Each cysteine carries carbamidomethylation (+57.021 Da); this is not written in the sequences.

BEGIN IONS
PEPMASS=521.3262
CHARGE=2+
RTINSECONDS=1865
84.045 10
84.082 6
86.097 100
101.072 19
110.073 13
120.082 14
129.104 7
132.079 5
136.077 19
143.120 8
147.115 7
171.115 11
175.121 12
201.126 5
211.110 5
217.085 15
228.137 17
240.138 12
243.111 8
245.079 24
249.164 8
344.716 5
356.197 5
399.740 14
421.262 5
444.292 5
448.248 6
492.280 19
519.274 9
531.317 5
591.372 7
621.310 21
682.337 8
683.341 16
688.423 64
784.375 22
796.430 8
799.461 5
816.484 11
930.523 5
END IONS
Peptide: VAAGLVSPSLK (confidence 0.35)
Neutral mass: 1040.638 Da
Fragment assignments: Imm-K-NH3 (84.08), Imm-L/I (86.10), y1-H2O (129.10), a2 (143.12), y1 (147.12), b2 (171.12), y5 (531.32)

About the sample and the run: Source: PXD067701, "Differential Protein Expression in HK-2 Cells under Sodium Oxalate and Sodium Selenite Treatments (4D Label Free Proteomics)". Species sampled: Homo sapiens. The sample: strain: HK-2; material: cells. The sample was digested using trypsin. Data were collected with HCD fragmentation on Q Exactive.